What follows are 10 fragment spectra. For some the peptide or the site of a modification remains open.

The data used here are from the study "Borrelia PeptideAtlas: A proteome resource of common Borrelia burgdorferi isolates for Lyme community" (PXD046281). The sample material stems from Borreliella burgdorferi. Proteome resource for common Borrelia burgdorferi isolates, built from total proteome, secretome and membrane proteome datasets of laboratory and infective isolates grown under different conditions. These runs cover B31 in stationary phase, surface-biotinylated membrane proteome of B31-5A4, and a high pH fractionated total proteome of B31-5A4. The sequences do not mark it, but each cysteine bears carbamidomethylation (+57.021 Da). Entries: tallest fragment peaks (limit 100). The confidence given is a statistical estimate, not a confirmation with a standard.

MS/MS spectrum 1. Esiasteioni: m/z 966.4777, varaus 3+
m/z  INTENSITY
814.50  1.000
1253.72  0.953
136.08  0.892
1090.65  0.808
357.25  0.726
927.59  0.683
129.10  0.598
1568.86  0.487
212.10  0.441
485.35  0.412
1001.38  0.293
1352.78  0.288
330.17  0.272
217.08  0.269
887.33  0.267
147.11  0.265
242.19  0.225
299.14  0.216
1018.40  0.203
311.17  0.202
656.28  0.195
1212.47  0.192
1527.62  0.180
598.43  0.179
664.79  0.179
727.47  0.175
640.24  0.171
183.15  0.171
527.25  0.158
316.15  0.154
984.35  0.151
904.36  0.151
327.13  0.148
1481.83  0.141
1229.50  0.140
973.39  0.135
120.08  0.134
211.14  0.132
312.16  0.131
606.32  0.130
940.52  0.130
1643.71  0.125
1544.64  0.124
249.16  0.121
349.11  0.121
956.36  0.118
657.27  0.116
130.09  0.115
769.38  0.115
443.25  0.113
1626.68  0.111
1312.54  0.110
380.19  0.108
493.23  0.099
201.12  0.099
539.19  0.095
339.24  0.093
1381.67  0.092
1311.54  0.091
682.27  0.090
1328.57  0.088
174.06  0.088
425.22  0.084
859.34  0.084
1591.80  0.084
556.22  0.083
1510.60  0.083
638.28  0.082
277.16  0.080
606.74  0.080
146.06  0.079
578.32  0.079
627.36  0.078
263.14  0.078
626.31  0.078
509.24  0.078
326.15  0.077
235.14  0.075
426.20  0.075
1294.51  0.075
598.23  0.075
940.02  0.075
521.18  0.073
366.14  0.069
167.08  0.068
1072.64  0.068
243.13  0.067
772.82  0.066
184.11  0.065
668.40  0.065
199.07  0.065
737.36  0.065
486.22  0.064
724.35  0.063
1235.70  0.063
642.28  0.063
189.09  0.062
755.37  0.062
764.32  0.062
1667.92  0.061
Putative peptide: [Acetyl]-N[Deamidated]DKWTGWSPN[Deamidated]VSEVYYLSELKPIK
Confidence: low
Alternative assignments: [Acetyl]-N[Deamidated]DKWTGWSPNVSEVYYLSELKPIK picked at isotope +1, low; [Acetyl]-NDKWTGWSPN[Deamidated]VSEVYYLSELKPIK picked at isotope +1, very low
The extra dalton could be deamidation or an isotope peak.
Ion assignments, taking the likeliest candidate: 147.11 y1; 357.25 y3; 485.35 y4; 598.43 y5; 727.47 y6; 814.50 y7; 927.59 y8; 1090.65 y9; 1253.72 y10; 627.36 y10²⁺; 1352.78 y11; 1481.83 y12; 1568.86 y13; 1667.92 y14; 129.10 y1-H2O; 130.09 y1-NH3; 242.19 y2-H2O; 339.24 y3-H2O; 1072.64 y9-H2O; 1235.70 y10-H2O; 1312.54 b11-NH3; 656.28 b11-H2O²⁺; 764.32 b13-H2O²⁺; 183.15 internal PI-CO; 189.09 internal SE-CO; 199.07 internal SE-H2O; 201.12 internal LS; 211.14 internal PI; 217.08 internal SE; 235.14 internal VY-CO; 243.13 internal EL; 249.16 internal YL-CO; 263.14 internal VY; 277.16 internal YL; 299.14 internal YY-CO; 312.16 internal PN[Deamidated]V; 316.15 internal VSE; 327.13 internal YY; 330.17 internal LSE; 426.20 internal VYY; 443.25 internal LSEL; 493.23 internal YLSE; 527.25 internal YYLS; 136.08 immonium Y

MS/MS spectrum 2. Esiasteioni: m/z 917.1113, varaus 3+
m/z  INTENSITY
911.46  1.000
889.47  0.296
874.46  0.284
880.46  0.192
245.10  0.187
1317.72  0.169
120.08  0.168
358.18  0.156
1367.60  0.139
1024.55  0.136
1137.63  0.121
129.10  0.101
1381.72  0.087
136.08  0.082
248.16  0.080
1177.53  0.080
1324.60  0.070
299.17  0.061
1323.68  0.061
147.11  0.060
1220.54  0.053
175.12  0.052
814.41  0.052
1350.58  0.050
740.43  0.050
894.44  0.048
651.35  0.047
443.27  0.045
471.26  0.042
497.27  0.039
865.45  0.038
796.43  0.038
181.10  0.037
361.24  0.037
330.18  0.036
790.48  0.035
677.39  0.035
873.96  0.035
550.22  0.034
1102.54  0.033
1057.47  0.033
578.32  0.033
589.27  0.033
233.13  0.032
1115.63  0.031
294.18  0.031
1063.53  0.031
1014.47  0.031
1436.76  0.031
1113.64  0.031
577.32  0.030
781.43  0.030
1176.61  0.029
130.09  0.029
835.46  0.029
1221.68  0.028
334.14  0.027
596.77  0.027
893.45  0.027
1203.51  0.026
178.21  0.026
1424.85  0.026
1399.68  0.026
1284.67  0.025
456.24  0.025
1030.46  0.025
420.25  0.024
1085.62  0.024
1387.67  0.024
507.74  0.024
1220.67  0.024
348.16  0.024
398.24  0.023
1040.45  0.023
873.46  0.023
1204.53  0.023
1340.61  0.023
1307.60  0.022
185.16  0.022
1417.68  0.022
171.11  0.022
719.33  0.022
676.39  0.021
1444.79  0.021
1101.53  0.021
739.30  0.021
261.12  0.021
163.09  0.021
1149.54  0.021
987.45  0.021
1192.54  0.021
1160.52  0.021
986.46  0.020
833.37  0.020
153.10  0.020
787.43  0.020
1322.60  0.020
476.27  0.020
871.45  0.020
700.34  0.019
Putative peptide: [Acetyl]-FKETGHEN[Deamidated]AYFPM[Oxidation]LIPYSFLER picked at isotope +1
Confidence: very high
Molecular formula: C129H182N28O37S
Ion assignments: 175.12 y1; 651.35 y5; 814.41 y6; 911.46 y7; 456.24 y7²⁺; 1024.55 y8; 1137.63 y9; 1284.67 y10; 1381.72 y11; 1057.47 b9; 1220.54 b10; 1367.60 b11; 893.45 y7-H2O; 894.44 y7-NH3; 1220.67 y10-CH4SO; 1317.72 y11-CH4SO; 1040.45 b9-NH3; 1203.51 b10-NH3; 1350.58 b11-NH3; 1192.54 a10; 348.16 internal PYS; 358.18 internal PM[Oxidation]L; 471.26 internal PM[Oxidation]LI; 120.08 immonium F; 136.08 immonium Y; 1204.53 b10-NH3 iso1; 1221.68 y10-CH4SO iso1

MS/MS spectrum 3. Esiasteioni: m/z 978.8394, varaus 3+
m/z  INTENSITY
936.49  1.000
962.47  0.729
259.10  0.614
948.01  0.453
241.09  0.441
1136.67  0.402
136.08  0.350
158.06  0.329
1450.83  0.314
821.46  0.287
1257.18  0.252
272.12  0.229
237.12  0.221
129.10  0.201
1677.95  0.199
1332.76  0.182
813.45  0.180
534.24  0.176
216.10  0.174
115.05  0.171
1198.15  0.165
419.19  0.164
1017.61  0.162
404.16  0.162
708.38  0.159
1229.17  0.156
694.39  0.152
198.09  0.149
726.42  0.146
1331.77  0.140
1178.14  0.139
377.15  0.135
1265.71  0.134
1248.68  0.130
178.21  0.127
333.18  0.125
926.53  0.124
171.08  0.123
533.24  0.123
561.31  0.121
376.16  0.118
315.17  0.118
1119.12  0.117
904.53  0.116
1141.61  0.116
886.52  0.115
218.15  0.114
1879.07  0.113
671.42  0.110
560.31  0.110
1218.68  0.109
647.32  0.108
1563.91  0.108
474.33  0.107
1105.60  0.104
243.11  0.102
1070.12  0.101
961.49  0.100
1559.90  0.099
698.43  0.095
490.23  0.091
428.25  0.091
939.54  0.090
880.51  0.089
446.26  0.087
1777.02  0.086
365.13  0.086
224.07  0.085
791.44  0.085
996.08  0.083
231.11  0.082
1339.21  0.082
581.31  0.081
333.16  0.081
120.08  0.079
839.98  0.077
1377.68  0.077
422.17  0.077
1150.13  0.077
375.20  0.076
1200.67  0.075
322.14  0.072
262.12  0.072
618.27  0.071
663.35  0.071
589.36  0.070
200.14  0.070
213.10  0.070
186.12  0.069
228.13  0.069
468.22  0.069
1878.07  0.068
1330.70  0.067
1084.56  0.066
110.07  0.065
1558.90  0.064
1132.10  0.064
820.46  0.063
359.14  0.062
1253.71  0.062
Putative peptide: [Acetyl]-N[Deamidated]TYGTGCFLTVNIGKEPIISHDKLLT
Confidence: high
Molecular formula: C131H208N32O42S
Precursor error: +4.1 ppm
Ion assignments: 474.33 y4; 589.36 y5; 726.42 y6; 813.45 y7; 926.53 y8; 1136.67 y10; 1265.71 y11; 1450.83 y13; 1563.91 y14; 1677.95 y15; 1777.02 y16; 1878.07 y17; 939.54 y17²⁺; 996.08 y18²⁺; 1178.14 y21²⁺; 1257.18 y23²⁺; 1248.68 y11-NH3; 198.09 internal GTG-H2O; 216.10 internal GTG; 315.17 internal TVN; 322.14 internal TYG; 365.13 internal GCF; 428.25 internal LTVN; 468.22 internal SHDK; 663.35 internal PIISHD; 110.07 immonium H; 120.08 immonium F; 136.08 immonium Y; 1879.07 y17 iso1

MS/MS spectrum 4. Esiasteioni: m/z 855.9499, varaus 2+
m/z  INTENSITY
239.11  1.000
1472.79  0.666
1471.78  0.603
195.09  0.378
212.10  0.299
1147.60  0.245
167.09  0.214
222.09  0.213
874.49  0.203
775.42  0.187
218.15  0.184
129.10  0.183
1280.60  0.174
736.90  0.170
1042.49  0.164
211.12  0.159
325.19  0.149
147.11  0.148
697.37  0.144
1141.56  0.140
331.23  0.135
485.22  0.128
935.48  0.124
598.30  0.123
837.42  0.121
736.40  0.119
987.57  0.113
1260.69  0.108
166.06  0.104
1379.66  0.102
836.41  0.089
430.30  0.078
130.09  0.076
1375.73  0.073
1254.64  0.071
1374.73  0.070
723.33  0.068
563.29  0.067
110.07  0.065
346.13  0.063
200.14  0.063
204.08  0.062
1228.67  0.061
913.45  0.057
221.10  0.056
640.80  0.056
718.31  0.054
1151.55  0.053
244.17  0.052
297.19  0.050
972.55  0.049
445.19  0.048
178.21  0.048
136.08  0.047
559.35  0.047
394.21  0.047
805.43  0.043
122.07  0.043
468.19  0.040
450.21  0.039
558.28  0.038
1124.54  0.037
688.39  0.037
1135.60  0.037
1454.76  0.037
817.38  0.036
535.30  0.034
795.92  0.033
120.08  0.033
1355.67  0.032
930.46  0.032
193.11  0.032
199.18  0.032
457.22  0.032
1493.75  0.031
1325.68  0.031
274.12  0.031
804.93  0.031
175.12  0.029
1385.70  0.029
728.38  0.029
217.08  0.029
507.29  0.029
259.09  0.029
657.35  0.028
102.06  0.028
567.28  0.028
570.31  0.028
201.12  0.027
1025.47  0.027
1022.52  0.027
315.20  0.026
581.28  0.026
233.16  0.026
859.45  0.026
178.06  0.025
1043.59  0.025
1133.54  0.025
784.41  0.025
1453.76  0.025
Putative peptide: THPNICIVSEEVLAK picked at isotope +1
Confidence: very high
Molecular formula: C74H124N20O24S
Ion assignments: 147.11 y1; 218.15 y2; 331.23 y3; 430.30 y4; 559.35 y5; 688.39 y6; 775.42 y7; 874.49 y8; 987.57 y9; 1147.60 y10; 1260.69 y11; 1374.73 y12; 1471.78 y13; 736.40 y13²⁺; 804.93 y14²⁺; 239.11 b2; 450.21 b4; 563.29 b5; 723.33 b6; 836.41 b7; 935.48 b8; 1022.52 b9; 1151.55 b10; 1280.60 b11; 640.80 b11²⁺; 1379.66 b12; 129.10 y1-H2O; 130.09 y1-NH3; 200.14 y2-H2O; 201.12 y2-NH3; 1454.76 y13-NH3; 795.92 y14-H2O²⁺; 221.10 b2-H2O; 1133.54 b10-H2O; 567.28 b10-H2O²⁺; 211.12 a2; 535.30 a5; 212.10 internal PN; 217.08 internal SE; 259.09 internal EE; 274.12 internal IC; 325.19 internal PNI; 346.13 internal SEE; 445.19 internal VSEE; 485.22 internal PNIC; 598.30 internal PNICI; 697.37 internal PNICIV; 102.06 immonium E; 110.07 immonium H; 736.90 y13²⁺ iso1; 805.43 y14²⁺ iso1; 837.42 b7 iso1; 1375.73 y12 iso1; 1472.79 y13 iso1

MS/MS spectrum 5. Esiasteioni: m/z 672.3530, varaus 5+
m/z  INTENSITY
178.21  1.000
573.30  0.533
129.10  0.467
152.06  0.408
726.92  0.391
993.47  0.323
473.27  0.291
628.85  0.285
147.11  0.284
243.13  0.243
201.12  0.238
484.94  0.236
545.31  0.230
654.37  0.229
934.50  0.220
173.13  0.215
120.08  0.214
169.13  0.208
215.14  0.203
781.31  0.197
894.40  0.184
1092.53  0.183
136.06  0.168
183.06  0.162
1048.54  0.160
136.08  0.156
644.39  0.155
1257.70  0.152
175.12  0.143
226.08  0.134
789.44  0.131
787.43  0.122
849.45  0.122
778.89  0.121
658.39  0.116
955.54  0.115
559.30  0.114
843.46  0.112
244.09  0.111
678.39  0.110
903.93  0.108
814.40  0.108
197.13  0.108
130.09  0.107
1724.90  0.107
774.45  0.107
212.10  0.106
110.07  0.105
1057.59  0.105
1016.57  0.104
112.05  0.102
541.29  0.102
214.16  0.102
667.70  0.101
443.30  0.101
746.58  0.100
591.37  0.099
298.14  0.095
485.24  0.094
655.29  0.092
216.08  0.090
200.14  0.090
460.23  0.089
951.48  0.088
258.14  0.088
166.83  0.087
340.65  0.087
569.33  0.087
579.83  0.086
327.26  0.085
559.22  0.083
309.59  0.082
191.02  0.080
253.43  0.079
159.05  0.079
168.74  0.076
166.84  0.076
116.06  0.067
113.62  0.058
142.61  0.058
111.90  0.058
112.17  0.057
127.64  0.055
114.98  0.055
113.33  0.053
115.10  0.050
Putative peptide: none found

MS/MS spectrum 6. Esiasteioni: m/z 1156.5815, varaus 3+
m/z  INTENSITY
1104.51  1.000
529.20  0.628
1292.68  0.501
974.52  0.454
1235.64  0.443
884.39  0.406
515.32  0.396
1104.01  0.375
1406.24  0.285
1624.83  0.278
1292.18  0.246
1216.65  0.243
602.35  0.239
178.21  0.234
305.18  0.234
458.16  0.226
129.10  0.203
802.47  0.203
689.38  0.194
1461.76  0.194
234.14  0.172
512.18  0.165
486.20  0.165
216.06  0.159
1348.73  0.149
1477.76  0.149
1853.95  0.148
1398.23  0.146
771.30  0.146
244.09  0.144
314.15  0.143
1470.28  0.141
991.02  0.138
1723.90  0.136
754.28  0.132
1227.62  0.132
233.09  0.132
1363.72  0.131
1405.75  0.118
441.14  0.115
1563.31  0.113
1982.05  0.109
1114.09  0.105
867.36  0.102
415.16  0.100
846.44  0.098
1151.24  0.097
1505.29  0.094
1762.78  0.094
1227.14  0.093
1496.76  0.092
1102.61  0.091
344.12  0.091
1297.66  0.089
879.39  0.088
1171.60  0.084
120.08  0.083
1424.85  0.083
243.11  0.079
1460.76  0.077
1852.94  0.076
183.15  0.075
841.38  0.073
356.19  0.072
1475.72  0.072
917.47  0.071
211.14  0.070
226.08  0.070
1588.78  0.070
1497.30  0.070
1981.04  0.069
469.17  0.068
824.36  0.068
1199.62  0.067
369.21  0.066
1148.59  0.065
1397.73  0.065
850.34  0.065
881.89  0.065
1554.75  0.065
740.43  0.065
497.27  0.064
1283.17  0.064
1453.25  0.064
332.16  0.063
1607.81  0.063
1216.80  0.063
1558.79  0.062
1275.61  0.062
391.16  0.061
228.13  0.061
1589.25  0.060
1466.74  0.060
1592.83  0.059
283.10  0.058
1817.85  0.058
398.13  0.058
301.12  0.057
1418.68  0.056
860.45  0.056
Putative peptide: not identified

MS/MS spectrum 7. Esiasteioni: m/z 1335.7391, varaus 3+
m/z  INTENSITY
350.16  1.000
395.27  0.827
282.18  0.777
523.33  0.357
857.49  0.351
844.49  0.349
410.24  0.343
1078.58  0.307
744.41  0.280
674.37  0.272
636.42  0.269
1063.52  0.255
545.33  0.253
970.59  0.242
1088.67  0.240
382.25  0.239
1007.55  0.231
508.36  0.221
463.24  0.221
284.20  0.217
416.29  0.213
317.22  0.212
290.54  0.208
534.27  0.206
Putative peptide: unknown

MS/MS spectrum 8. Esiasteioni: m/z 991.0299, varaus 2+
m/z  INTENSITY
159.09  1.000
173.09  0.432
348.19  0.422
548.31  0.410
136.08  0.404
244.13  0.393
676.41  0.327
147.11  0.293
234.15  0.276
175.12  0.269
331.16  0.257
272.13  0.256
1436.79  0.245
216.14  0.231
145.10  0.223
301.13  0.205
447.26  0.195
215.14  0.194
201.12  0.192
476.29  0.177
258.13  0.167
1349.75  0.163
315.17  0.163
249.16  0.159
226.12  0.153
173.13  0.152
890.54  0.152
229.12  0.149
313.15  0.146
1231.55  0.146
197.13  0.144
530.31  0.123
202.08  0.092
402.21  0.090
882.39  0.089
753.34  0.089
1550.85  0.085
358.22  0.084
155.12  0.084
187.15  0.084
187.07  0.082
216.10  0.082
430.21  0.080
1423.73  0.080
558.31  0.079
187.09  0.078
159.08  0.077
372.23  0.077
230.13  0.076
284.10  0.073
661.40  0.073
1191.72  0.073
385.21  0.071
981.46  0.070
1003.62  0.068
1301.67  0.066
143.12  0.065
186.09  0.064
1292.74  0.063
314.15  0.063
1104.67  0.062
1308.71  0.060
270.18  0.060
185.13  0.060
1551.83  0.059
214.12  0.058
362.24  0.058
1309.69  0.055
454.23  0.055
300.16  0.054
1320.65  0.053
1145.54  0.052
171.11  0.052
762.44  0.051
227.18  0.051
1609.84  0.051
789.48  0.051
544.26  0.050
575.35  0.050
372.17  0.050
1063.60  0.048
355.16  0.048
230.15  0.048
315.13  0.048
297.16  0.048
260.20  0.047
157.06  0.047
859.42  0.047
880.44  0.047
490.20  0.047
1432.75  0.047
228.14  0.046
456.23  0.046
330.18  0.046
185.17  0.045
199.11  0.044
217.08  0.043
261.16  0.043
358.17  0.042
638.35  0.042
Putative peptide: TAAWNSGTSTLTITVNSKK picked at isotope +1
Confidence: moderate
Alternative assignments: TAAWN[Deamidated]SGTSTLTITVNSKK, very low
The extra dalton could be deamidation or an isotope peak.
Ion assignments, taking the likeliest candidate: 147.11 y1; 362.24 y3; 476.29 y4; 575.35 y5; 676.41 y6; 789.48 y7; 890.54 y8; 1003.62 y9; 1104.67 y10; 1191.72 y11; 1292.74 y12; 1349.75 y13; 1436.79 y14; 1550.85 y15; 173.09 b2; 244.13 b3; 430.21 b4; 544.26 b5; 226.12 b3-H2O; 145.10 a2; 216.14 a3; 402.21 a4; 297.16 internal TVN-H2O; 315.17 internal TVN; 330.18 internal NSK; 372.17 internal AWN; 159.09 immonium W; 1551.83 y15 iso1

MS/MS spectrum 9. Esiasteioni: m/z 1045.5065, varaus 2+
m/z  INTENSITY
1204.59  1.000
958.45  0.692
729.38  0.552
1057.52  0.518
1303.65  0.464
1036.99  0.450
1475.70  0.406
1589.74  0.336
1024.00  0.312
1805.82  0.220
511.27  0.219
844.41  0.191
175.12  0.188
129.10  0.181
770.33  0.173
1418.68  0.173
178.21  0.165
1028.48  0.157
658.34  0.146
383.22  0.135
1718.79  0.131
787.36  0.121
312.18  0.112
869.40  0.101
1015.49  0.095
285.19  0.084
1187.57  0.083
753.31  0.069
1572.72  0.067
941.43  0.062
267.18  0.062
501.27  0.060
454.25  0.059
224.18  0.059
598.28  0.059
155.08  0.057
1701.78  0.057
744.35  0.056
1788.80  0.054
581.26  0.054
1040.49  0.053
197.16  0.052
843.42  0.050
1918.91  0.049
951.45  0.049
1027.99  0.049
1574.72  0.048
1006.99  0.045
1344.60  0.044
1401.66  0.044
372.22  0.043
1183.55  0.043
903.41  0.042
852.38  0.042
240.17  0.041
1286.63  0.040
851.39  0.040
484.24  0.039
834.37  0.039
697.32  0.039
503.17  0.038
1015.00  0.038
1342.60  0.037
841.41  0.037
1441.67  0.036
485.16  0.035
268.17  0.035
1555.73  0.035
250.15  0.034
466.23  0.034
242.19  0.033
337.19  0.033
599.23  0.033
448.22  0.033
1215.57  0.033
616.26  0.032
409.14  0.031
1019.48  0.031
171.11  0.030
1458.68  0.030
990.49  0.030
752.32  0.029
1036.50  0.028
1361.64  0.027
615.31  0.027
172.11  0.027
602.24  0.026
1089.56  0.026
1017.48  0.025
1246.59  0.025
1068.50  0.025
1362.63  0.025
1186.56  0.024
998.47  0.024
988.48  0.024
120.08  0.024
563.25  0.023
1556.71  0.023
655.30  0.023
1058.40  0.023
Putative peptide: no confident match

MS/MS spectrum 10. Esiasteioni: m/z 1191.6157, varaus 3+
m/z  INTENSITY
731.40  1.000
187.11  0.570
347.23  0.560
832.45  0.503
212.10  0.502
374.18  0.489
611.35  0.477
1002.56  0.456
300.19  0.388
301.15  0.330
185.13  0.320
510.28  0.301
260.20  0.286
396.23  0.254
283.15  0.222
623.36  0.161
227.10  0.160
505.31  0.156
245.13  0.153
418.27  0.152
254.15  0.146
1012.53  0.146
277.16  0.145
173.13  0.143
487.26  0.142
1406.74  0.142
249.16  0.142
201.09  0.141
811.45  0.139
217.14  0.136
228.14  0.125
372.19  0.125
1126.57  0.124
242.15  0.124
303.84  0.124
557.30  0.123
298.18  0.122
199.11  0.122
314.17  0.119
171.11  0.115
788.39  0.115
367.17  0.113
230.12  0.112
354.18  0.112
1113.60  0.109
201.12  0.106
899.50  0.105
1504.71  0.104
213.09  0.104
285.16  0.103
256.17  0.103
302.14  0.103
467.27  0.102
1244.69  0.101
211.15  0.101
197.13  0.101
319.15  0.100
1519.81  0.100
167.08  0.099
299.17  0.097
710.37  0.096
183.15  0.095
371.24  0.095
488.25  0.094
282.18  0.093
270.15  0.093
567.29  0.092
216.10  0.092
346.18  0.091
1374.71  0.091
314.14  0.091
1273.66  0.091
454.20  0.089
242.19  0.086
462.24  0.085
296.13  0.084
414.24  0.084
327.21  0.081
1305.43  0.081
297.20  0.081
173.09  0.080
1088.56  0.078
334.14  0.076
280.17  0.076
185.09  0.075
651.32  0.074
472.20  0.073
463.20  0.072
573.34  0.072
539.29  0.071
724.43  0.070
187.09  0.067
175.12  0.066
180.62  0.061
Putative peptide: unidentified